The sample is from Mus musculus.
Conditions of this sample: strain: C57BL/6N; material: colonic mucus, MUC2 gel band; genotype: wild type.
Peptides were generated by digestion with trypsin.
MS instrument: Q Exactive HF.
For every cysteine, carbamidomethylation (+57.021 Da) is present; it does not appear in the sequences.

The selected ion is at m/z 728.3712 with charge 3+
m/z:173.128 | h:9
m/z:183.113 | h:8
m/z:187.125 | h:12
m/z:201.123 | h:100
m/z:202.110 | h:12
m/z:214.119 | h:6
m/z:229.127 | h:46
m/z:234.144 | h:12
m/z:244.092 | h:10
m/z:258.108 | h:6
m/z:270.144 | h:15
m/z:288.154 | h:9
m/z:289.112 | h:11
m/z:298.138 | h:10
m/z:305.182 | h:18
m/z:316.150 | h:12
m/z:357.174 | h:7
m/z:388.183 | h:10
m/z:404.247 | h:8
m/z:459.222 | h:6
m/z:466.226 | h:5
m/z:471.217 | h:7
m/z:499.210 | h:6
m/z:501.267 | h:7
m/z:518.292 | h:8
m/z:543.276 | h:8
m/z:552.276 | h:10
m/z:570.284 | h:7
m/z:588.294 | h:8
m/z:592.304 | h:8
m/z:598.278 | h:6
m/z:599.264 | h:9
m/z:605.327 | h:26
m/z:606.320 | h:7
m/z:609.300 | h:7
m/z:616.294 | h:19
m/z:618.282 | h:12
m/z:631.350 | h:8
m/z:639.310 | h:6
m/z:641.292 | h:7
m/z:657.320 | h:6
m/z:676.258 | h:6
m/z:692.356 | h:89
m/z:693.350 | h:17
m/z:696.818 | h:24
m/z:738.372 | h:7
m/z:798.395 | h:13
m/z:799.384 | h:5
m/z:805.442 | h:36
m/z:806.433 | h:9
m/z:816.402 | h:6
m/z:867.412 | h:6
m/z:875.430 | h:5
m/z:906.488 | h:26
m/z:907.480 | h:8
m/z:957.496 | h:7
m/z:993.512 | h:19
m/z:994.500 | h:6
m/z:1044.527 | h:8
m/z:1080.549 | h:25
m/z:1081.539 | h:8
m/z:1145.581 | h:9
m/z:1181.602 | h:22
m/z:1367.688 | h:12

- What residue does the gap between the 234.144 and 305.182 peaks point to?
  Delta = 71.038; match: alanine (A) (residue mass 71.037).

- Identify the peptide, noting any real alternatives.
  DLSSNVTVSVTSSTISSNVASK (0.99)

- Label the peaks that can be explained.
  [(201.123, "a2"), (214.119, "internal-NV"), (234.144, "y2"), (288.154, "a3"), (289.112, "internal-SSN"), (298.138, "b3-H2O"), (305.182, "y3"), (316.150, "b3"), (388.183, "internal-SSNV"), (404.247, "y4"), (499.210, "b5-H2O"), (501.267, "y5-NH3"), (518.292, "y5"), (588.294, "y6-NH3"), (598.278, "b6-H2O"), (599.264, "b6-NH3"), (605.327, "y6"), (616.294, "b6"), (692.356, "y7"), (798.395, "b8-H2O"), (799.384, "b8-NH3"), (805.442, "y8"), (816.402, "b8"), (906.488, "y9"), (993.512, "y10"), (1080.549, "y11"), (1181.602, "y12"), (1367.688, "y14")]

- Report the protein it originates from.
  Keratin, type II cytoskeletal 2 epidermal (KRT2, P35908, Homo sapiens), residues 494 to 515.

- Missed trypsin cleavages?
  No.

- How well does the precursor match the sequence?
  The deviation from the calculated m/z of 728.3728 is -2.2 ppm.

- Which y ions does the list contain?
  y2, y3, y4, y5, y6, y7, y8, y9, y10, y11, y12 and y14.